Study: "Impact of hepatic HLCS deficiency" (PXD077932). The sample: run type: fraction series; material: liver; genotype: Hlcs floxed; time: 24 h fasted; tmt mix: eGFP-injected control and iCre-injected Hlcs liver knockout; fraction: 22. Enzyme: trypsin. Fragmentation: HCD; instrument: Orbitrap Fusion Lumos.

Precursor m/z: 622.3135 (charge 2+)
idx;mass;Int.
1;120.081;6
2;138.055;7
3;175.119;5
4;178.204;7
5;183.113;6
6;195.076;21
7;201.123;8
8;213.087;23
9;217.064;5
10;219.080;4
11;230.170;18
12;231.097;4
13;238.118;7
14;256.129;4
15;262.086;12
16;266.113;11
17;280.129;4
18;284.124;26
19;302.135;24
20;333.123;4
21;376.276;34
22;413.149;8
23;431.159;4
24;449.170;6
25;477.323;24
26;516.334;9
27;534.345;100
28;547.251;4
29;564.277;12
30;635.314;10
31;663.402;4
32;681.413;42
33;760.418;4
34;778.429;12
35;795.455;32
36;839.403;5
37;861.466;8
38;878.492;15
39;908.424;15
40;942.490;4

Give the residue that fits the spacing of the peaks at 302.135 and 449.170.
They sit 147.035 apart, and that matches methionine (M) with oxidation (residue mass 147.035).

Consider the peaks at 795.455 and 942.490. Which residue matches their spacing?
The peaks are 147.035 apart, matching methionine (M) with oxidation with residue mass 147.035.

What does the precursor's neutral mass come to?
Neutral mass = 2 × (m/z − 1.00728) = 1242.612 Da.

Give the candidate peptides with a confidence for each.
[Acetyl]-STAM[Oxidation]NFGTK[TMT6plex] (0.99)

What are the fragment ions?
y3: 534.345
y4: 681.413
y1: 376.276
y5: 795.455
b3-H2O: 284.124
b3: 302.135
y2: 477.323
b2-H2O: 213.087
tag ion: 230.170
y6-CH4SO: 878.492
y5-NH3: 778.429
M[Oxidation]N internal: 262.086
y3-H2O: 516.334
immonium F: 120.081
b4: 449.170
y4-H2O: 663.402
b2: 231.097
b4-H2O: 431.159
AM[Oxidation] internal: 219.080
y6: 942.490
AM[Oxidation]N internal: 333.123

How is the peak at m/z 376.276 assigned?
The m/z 376.276 peak is y1, meaning the last residue (K), charge 1+.

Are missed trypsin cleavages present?
No missed cleavages.